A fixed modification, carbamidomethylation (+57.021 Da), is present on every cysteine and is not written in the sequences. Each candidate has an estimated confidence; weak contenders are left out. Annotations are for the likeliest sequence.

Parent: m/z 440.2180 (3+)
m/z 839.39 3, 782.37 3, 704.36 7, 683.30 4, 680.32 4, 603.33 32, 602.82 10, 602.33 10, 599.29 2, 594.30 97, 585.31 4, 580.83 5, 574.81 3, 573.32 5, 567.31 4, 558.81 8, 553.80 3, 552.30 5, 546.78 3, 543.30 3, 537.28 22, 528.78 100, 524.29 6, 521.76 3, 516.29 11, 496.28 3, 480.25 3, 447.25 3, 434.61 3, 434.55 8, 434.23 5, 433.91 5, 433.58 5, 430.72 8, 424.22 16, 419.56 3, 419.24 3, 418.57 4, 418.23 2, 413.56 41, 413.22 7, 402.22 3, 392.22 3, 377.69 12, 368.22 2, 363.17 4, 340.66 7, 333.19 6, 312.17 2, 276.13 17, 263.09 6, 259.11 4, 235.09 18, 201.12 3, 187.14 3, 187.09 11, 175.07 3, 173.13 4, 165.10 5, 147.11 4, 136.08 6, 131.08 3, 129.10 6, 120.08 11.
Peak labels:
| m/z | ion |
|---|---|
| 333.19 | y3 +GTR |
| 480.25 | y4 +F |
| 537.28 | y5 +G |
| 447.25 | y8++ +RTV |
| 528.78 | y9++ +Y |
| 594.30 | y10++ +M |
| 263.09 | b2 +MM |
| 683.30 | b5 +YRT |
| 782.37 | b6 +V |
| 839.39 | b7 +G |
| 235.09 | a2 |
| 173.13 | internal-TV-CO |
| 201.12 | internal-TV |
| 363.17 | internal-GFGT |
| 120.08 | immonium F |
| 136.08 | immonium Y |
Candidate peptides: {"MMYRTVGFGTR": "confident"}
Chemical formula: C57H91N17O15S2; Mass error: -0.0 ppm; Explained intensity: 47%; Observed mass: 1317.632 Da

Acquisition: Ions fragmented via HCD. Sample: chemically synthesised peptides.